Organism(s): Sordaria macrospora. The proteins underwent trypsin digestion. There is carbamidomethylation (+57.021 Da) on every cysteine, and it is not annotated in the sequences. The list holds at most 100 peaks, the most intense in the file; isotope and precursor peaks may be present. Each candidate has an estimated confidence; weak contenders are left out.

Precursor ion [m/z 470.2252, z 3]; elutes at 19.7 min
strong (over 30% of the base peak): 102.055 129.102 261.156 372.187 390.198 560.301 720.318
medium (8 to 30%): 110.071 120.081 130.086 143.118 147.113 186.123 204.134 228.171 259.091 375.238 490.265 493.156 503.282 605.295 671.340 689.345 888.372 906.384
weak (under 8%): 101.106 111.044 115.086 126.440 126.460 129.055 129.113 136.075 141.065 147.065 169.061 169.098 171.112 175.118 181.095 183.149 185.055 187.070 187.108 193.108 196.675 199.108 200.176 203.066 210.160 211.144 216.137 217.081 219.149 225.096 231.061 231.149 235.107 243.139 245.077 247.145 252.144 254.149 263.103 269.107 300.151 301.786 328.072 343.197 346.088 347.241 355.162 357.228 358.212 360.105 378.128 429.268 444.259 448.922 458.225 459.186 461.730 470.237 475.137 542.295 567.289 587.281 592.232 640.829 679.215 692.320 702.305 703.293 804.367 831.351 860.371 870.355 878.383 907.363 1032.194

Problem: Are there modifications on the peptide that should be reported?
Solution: None to report.

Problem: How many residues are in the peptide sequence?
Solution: Number of residues: 13.

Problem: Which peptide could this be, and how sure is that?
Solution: KVFDDDEGIEGGK (0.99)

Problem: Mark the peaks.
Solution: 560.301 y6; 390.198 y4; 129.102 y1-H2O; 261.156 y3; 720.318 b6; 372.187 y4-H2O; 102.055 immonium E; 906.384 b8; 120.081 immonium F; 143.118 int(GI-CO); 605.295 b5; 147.113 y1; 503.282 y5; 490.265 b4; 204.134 y2; 493.156 int(FDDD); 130.086 y1-NH3; 888.372 b8-H2O; 375.238 b3; 689.345 y7; 671.340 y7-H2O; 186.123 y2-H2O; 228.171 b2; 171.112 int(GI); 231.061 int(DD); 702.305 b6-H2O; 245.077 int(DE); 378.128 int(FDD); 692.320 a6; 878.383 a8; 263.103 int(FD); 357.228 b3-H2O; 101.106 a1; 346.088 int(DDD); 347.241 a3; 587.281 b5-H2O; 252.144 y5²⁺; 360.105 int(DDE); 703.293 b6-NH3; 235.107 int(FD-CO); 831.351 b7-H2O; 169.061 int(EG-H2O); 200.176 a2; 210.160 b2-H2O; 219.149 int(VF-CO); 804.367 y8; 358.212 b3-NH3; 542.295 y6-H2O; 203.066 int(DD-CO); 187.070 int(EG); 243.139 y5-H2O²⁺; 217.081 int(DE-CO); 211.144 b2-NH3; 247.145 int(VF); 187.108 y2-NH3

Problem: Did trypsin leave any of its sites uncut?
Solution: Missed cleavage count: 1; located after K1.